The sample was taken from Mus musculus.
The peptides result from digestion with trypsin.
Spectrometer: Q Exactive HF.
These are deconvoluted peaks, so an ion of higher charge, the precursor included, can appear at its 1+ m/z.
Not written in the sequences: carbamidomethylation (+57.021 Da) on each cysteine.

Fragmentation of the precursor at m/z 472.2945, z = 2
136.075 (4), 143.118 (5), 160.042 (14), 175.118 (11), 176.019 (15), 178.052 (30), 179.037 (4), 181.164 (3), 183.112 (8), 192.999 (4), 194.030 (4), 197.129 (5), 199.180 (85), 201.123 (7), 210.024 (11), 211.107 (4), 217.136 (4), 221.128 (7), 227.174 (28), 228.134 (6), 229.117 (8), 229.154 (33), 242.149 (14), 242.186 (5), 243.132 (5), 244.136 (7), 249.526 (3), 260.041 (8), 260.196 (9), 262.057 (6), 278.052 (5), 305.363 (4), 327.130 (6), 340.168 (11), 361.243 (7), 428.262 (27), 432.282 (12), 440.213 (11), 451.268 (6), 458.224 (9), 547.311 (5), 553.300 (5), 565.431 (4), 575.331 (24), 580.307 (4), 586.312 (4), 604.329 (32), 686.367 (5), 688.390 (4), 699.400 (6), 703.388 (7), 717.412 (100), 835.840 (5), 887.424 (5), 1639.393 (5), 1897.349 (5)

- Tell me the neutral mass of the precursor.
  942.574 Da, obtained as 2 × (m/z − 1.00728).

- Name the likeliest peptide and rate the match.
  LIIGDATLK [99%]

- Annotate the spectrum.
  199.180 [a2], 227.174 [b2], 242.186 [y2-H2O], 260.196 [y2], 361.243 [y3], 432.282 [y4], 547.311 [y5], 586.312 [y6-H2O], 604.329 [y6], 699.400 [y7-H2O], 717.412 [y7]

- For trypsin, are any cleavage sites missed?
  No site was missed.